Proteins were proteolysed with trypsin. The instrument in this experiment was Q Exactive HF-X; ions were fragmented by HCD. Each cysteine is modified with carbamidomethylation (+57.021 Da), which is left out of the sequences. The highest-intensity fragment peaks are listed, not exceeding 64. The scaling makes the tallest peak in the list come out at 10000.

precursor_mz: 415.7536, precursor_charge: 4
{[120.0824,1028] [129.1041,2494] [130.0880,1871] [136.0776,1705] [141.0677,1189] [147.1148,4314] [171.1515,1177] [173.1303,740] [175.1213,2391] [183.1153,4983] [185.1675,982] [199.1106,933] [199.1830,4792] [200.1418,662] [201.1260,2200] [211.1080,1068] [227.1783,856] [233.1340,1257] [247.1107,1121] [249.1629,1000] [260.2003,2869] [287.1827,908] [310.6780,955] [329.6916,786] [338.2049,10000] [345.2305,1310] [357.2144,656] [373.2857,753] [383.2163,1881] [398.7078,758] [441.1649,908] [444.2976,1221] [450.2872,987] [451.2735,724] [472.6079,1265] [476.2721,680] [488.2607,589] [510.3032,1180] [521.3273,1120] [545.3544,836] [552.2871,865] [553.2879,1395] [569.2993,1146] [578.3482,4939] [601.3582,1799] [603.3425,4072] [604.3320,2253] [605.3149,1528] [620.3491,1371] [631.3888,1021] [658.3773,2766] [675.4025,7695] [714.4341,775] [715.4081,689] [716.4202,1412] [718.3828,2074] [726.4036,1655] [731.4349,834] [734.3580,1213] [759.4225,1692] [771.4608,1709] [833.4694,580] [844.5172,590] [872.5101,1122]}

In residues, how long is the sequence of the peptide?
Number of residues: 15.

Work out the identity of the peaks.
- 175.1213: y1 +R
- 450.2872: y3 +FK
- 521.3273: y4 +A
- 578.3482: y5 +G
- 675.4025: y6 +P
- 338.2049: y6 2+
- 833.4694: y8 +GT
- 227.1783: b2 +II
- 714.4341: b6
- 658.3773: y6-NH3
- 329.6916: y6-NH3 2+
- 759.4225: y7-NH3
- 199.1830: a2
- 120.0824: imm F
- 136.0776: imm Y

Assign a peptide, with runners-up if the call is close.
IIARPYLGTPGAFKR
ID confidence: 0.99

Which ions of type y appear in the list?
y1, y3, y4, y5, y6 and y8.